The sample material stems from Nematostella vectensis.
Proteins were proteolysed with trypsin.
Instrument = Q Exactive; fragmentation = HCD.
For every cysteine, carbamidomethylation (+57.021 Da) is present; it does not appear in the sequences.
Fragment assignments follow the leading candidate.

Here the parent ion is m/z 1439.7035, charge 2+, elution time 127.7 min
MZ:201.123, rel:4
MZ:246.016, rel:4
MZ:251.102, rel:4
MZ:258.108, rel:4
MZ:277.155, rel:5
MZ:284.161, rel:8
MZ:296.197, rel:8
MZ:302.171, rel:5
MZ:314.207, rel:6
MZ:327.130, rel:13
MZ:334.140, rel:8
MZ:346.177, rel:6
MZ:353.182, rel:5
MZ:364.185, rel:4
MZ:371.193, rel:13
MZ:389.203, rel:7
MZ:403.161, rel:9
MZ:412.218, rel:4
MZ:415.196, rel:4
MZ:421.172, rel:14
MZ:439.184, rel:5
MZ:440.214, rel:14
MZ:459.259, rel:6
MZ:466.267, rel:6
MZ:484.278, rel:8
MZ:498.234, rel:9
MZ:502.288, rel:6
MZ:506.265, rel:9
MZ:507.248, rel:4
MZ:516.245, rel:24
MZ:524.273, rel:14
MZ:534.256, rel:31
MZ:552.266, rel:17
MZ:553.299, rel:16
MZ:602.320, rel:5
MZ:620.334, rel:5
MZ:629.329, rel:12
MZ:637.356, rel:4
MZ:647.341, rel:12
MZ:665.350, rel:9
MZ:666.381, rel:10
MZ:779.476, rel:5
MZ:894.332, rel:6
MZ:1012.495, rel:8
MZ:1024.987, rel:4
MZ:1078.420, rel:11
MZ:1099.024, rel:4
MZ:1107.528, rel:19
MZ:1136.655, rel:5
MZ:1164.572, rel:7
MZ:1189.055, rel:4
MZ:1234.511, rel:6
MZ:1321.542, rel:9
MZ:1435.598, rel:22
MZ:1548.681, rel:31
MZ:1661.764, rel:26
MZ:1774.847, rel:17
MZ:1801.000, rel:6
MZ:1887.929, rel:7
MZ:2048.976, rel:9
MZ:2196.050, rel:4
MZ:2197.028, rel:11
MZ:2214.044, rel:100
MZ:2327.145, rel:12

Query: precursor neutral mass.
Multiplying (m/z − 1.00728) by 2 gives a neutral mass of 2877.392 Da.

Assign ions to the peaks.
894.33 (y7); 1078.42 (y9); 1234.51 (y10); 1321.54 (y11); 1435.60 (y12); 1548.68 (y13); 1661.76 (y14); 1774.85 (y15); 1887.93 (y16); 2214.04 (y19); 1107.53 (y19^2); 2327.15 (y20); 251.10 (b2); 439.18 (b4); 552.27 (b5); 665.35 (b6); 1801.00 (b16); 2196.05 (y19-H2O); 2197.03 (y19-NH3); 1099.02 (y19-NH3^2); 334.14 (b3-H2O); 421.17 (b4-H2O); 534.26 (b5-H2O); 647.34 (b6-H2O); 524.27 (a5); 637.36 (a6); 201.12 (int SI); 284.16 (int TSI-H2O); 296.20 (int SII-H2O); 302.17 (int TSI); 314.21 (int SII); 327.13 (int PND); 389.20 (int STSI); 440.21 (int IPND); 553.30 (int PNDII); 666.38 (int PNDIII)

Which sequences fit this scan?
YSTSIIPNDIIILNSRPSPEEEEDF (confidence 0.99)